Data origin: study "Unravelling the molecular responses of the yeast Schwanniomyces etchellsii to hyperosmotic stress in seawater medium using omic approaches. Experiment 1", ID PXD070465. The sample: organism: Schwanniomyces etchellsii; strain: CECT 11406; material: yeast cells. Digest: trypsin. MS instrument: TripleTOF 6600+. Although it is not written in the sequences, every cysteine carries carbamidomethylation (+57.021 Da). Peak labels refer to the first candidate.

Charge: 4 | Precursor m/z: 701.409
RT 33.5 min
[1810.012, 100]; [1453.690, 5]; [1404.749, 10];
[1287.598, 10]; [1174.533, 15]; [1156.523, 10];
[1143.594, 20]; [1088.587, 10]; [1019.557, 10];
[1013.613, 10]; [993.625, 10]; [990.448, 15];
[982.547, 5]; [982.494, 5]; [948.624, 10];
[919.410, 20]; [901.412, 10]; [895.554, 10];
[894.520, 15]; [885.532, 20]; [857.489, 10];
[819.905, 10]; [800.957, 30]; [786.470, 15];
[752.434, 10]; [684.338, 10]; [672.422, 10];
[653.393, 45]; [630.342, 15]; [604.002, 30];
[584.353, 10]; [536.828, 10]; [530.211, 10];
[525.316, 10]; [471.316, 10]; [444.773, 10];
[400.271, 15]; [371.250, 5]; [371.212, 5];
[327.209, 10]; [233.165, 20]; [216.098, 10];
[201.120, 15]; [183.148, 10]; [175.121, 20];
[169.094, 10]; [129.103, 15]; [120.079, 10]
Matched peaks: y17 1810.01, b7 653.39, y17³⁺ 604.00, y8 885.53, y1 175.12, b11-H2O²⁺ 536.83, b10 993.63, y9 1013.61
Sequence: LKTPAAAIQVPIGAESELKGVVNIIDR
Confidence: low